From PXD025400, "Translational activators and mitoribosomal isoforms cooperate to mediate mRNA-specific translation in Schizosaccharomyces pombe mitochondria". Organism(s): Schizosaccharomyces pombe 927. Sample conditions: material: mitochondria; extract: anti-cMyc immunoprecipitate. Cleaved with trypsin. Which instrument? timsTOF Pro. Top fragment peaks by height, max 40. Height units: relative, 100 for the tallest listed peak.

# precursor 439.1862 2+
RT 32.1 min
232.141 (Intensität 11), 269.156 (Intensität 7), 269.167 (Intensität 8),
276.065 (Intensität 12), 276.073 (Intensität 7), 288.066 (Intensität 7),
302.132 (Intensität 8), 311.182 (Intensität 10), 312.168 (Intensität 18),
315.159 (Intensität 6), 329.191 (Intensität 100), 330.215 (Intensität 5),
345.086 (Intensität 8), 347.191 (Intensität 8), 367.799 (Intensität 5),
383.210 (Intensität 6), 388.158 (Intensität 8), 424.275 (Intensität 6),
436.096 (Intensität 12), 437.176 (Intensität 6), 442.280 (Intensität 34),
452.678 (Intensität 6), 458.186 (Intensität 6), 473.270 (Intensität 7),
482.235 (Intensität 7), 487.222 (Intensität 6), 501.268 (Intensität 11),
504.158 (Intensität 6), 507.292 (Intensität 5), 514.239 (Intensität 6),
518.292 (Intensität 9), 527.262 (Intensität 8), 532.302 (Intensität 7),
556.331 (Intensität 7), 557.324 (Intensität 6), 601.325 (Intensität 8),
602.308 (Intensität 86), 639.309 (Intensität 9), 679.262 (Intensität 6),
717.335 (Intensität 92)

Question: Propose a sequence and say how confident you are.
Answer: C(+57.02)DC(+57.02)IPGR
Est. probability: 99%

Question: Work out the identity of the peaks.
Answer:
232.141	y2
276.065	b2
311.182	y3-H2O
312.168	y3-NH3
329.191	y3
436.096	b3
442.280	y4
602.308	y5
717.335	y6

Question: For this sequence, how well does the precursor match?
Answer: The expected m/z is 439.1864, making the error -0.4 ppm.

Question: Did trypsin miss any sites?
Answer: No, none.